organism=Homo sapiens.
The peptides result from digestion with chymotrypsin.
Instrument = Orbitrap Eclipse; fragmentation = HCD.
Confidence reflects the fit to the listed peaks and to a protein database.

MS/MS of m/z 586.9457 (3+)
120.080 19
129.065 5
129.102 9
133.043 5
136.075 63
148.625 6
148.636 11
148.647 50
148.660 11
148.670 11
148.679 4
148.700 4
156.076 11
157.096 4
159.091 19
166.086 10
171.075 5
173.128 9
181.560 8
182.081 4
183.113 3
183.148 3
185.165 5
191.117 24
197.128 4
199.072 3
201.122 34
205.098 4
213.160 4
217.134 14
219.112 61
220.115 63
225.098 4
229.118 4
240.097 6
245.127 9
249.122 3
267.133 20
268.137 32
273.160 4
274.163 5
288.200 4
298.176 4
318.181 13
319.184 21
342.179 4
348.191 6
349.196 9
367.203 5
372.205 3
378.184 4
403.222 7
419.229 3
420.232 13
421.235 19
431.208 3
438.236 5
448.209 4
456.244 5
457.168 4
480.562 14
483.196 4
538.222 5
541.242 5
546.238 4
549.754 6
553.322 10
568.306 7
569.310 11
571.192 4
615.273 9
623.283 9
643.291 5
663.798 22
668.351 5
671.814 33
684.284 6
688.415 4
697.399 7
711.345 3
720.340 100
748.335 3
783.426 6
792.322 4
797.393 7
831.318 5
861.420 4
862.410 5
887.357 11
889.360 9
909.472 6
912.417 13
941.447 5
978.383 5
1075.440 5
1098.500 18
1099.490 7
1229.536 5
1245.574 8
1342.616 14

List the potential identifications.
VGYPPFWDEDQHRL
How sure: 0.99
Competing matches: none in contention

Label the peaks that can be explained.
  120.080 immonium F
  129.102 a2
  136.075 immonium Y
  157.096 b2
  159.091 immonium W
  288.200 y2
  342.179 internal PPF
  431.208 internal PFW
  480.562 y11(3+)
  541.242 y8-17(2+)
  546.238 internal PFWD
  549.754 y8(2+)
  553.322 y4
  623.283 y9(2+)
  643.291 internal PPFWD
  668.351 y5
  671.814 y10(2+)
  711.345 y11-18(2+)
  720.340 y11(2+)
  797.393 y6
  912.417 y7
  1098.500 y8
  1245.574 y9
  1342.616 y10